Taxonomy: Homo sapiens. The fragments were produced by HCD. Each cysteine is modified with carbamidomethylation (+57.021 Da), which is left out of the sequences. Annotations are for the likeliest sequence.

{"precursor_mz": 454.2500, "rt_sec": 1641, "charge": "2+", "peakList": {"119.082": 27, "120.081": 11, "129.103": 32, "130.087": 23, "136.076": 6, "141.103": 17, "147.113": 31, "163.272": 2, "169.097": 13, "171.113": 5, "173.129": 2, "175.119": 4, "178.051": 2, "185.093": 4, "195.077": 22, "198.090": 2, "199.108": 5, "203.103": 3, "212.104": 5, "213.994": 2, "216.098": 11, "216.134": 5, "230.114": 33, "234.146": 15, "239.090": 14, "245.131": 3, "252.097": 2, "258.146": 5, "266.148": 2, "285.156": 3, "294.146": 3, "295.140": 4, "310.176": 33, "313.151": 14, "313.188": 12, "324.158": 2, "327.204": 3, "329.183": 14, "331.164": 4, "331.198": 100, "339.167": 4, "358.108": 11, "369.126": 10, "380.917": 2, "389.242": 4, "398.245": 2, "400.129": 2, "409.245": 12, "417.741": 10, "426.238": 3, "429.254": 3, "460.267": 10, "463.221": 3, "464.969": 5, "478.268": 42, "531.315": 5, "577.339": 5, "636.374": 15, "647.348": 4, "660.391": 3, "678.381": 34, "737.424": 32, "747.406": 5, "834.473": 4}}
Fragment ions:
- 120.08: immonium F
- 129.10: y1-H2O
- 130.09: y1-NH3
- 147.11: y1
- 185.09: int(PS)
- 212.10: b2-H2O
- 216.13: y2-H2O
- 230.11: b2
- 234.15: y2
- 245.13: int(FP)
- 313.15: b3-H2O
- 313.19: y3-H2O
- 329.18: int(QTV)
- 331.16: b3
- 331.20: y3
- 478.27: y4
- 577.34: y5
- 678.38: y6
Assignment: TQTVFPSK (high)
Modifications: none | Chemical formula: C41H66N10O13 | Calculated mass: 906.4811 Da | Precursor error: +4.8 ppm | Intensity explained: 53% | Bond coverage: 6 of 7 | From protein: E3 ubiquitin-protein ligase SH3RF2 (SH3RF2, Q8TEC5) | Order taken from the database: T1-Q2